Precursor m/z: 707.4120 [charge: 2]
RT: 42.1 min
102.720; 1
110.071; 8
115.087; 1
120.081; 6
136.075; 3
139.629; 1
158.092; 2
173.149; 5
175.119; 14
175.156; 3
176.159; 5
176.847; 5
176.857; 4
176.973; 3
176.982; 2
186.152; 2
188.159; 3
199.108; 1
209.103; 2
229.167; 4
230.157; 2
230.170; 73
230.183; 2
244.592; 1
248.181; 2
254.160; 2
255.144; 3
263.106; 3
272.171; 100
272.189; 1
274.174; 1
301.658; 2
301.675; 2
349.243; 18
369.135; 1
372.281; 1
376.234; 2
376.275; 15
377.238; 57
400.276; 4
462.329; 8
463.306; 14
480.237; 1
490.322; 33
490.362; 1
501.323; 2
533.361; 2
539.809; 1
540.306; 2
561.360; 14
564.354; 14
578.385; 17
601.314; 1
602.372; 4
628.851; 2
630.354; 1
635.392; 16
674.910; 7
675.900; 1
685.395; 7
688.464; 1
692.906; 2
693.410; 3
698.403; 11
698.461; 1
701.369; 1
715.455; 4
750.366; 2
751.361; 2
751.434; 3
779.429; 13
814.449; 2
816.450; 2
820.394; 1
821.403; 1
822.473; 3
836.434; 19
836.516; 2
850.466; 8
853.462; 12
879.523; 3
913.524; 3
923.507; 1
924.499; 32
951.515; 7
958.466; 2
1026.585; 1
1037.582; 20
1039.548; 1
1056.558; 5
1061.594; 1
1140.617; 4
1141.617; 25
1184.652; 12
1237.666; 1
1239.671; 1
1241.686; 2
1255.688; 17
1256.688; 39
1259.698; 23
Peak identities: [(376.275, "y1"), (463.306, "y2"), (564.354, "y3"), (635.392, "y4"), (853.462, "y5"), (924.499, "y6"), (1037.582, "y7"), (377.238, "b1"), (490.322, "b2"), (561.360, "b3"), (779.429, "b4"), (850.466, "b5"), (951.515, "b6"), (836.434, "y5-NH3"), (349.243, "a1"), (462.329, "a2"), (533.361, "a3"), (751.434, "a4"), (822.473, "a5"), (698.403, "precursor-H2O++"), (120.081, "immonium F"), (230.170, "cleaved tag")]
Proposed peptides:
1. [+229.1629]-FIAW[+31.9898]ATSK[+229.1629] 0.90
Modified residues: a TMT 6/10/11-plex tag on the N-terminus, dioxidation on W4 and a TMT 6/10/11-plex tag on K8
Formula: C61[13C]8H106N12[15N]2O17
Calculated monoisotopic mass: 1412.8069 Da
Backbone bonds with an ion: 7 of 7
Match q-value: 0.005
Precursor neutral mass: 1412.809 Da
Residues the ladder does not order: none

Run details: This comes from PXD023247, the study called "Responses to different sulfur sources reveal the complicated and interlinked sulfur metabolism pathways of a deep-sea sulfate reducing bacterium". Species of origin: Oceanidesulfovibrio marinus. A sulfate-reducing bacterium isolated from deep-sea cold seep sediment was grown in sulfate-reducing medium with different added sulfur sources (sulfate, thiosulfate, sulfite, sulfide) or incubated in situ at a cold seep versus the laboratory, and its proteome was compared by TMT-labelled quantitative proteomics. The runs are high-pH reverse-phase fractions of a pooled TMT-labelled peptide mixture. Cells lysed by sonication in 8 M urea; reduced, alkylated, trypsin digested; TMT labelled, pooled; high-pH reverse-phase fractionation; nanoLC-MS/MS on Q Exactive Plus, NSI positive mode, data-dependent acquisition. Experimental condition: run type: fraction series; strain: CS1; material: cells. The proteins underwent trypsin digestion. MS/MS on Q Exactive Plus, fragmentation by HCD.